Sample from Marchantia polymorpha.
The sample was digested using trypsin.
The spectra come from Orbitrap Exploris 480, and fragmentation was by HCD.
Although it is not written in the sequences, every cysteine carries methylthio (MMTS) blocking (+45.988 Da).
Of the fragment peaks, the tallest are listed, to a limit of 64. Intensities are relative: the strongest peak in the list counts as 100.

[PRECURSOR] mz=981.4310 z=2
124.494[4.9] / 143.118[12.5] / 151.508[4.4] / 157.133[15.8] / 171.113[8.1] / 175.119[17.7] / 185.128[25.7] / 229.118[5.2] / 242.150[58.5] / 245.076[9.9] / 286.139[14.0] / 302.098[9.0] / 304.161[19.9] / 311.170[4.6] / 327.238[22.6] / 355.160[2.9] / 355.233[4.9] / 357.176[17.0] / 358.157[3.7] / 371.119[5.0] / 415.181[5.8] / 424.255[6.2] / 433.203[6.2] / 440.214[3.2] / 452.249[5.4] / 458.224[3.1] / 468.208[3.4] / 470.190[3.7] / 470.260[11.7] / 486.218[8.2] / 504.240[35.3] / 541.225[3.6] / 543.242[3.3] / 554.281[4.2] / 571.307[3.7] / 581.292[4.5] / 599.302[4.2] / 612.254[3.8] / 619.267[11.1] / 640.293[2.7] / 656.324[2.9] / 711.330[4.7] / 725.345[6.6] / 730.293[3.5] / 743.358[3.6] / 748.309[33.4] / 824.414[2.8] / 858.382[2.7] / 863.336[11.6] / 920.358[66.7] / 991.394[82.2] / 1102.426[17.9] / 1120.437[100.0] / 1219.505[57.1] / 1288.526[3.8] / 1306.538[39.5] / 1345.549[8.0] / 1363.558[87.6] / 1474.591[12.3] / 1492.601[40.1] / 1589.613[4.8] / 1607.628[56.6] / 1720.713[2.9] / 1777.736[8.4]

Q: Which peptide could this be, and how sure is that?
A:
  LAGLDEGSVEAGDEDAEER (confident, 99%)

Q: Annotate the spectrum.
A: y(10) at 1120.437 | y(13) at 1363.558 | y(9) at 991.394 | y(8) at 920.358 | b(3) at 242.150 | y(11) at 1219.505 | y(15) at 1607.628 | y(14) at 1492.601 | y(12) at 1306.538 | y(4) at 504.240 | y(6) at 748.309 | b(2) at 185.128 | a(4) at 327.238 | y(2) at 304.161 | y(10)-H2O at 1102.426 | y(1) at 175.119 | int(AGLD) at 357.176 | a(2) at 157.133 | int(GLD) at 286.139 | int(GL-CO) at 143.118 | y(14)-H2O at 1474.591 | b(5) at 470.260 | y(7) at 863.336 | y(5) at 619.267 | int(DE) at 245.076 | int(DEG) at 302.098 | y(17) at 1777.736 | int(GL) at 171.113 | y(13)-H2O at 1345.549 | b(8)-H2O at 725.345 | y(3) at 433.203 | int(GLDE) at 415.181 | b(5)-H2O at 452.249 | int(LD) at 229.118 | b(4) at 355.233 | y(15)-H2O at 1589.613 | b(6)-H2O at 581.292 | b(6) at 599.302 | y(12)-H2O at 1288.526 | int(LDE) at 358.157 | a(6) at 571.307 | b(8) at 743.358 | y(6)-H2O at 730.293 | b(7) at 656.324 | y(16) at 1720.713 | b(9)-H2O at 824.414

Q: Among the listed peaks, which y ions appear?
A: y1, y2, y3, y4, y5, y6, y7, y8, y9, y10, y11, y12, y13, y14, y15, y16 and y17.

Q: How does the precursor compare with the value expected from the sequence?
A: The m/z calculates to 981.4322, so the error is -1.2 ppm.

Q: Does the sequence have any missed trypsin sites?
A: Zero missed sites.